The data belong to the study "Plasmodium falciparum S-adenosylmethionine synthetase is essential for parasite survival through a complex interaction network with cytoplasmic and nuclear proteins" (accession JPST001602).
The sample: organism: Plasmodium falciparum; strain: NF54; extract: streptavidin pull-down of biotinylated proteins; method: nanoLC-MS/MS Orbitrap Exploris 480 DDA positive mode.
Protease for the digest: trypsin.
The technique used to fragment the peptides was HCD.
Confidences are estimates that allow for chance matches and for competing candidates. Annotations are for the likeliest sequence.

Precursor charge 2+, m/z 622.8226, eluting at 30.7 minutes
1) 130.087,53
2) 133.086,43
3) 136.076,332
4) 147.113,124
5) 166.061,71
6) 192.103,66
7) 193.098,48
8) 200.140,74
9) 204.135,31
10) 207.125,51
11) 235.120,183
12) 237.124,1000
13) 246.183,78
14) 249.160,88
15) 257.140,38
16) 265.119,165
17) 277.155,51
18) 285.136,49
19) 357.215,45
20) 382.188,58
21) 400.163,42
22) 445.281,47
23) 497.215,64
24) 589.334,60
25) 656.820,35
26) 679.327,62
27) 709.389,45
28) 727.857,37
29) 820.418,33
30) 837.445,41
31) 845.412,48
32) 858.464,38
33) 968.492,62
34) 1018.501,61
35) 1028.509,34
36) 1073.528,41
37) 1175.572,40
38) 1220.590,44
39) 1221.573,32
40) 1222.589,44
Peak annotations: 136.076 = immonium Y; 147.113 = y1+; 249.160 = a2+; 968.492 = y9+; 130.087 = y1-NH3+; 277.155 = b2+; 709.389 = y7+; 837.445 = y8+; 820.418 = y8-NH3+; 204.135 = y2+
Putative peptide: LYMQSISAFGK
Probability correct: 99%
Elemental formula: C57H89N13O16S | Calculated monoisotopic mass: 1243.6271 Da | Mass error: +2.9 ppm | Neutral mass: 1243.631 Da | Residues the ladder does not order: L1-Y2, S5-F9